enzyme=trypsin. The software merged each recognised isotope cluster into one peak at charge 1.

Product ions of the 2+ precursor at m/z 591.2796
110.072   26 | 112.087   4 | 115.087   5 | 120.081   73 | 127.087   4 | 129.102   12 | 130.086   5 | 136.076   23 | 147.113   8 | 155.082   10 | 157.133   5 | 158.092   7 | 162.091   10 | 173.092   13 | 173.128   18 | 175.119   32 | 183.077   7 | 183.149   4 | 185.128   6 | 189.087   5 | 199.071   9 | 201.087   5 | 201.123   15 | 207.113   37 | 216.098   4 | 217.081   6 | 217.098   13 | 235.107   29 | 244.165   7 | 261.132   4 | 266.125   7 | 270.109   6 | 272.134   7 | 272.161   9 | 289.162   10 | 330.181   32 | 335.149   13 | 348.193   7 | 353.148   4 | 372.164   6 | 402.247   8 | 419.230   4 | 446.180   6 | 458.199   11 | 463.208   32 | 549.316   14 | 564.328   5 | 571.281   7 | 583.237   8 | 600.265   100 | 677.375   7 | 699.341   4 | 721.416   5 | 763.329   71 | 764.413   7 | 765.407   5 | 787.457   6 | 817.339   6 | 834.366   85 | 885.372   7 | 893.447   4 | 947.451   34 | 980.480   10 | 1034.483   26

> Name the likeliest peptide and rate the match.
FSLAYHQC(+57.02)R (very strong, 99%)

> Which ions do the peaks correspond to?
y1	175.119
y2	335.149
y3	463.208
y4	600.265
y5	763.329
y6	834.366
y7	947.451
y8	1034.483
b2	235.107
b3	348.193
b4	419.230
y1-NH3	158.092
y3-NH3	446.180
y4-NH3	583.237
y6-NH3	817.339
b2-H2O	217.098
b3-H2O	330.181
a2	207.113
internal-LA-CO	157.133
internal-SL-CO	173.128
internal-LA	185.128
internal-SL	201.123
internal-HQ	266.125
internal-SLA	272.161
internal-AYH	372.164
immonium H	110.072
immonium R-NH3	112.087
immonium F	120.081
immonium Y	136.076

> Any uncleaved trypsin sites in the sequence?
No missed sites.

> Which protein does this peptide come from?
Glucosidase II subunit alpha (L8B8V1, Spodoptera frugiperda), residues 362 to 370 (shared; other genes: 4).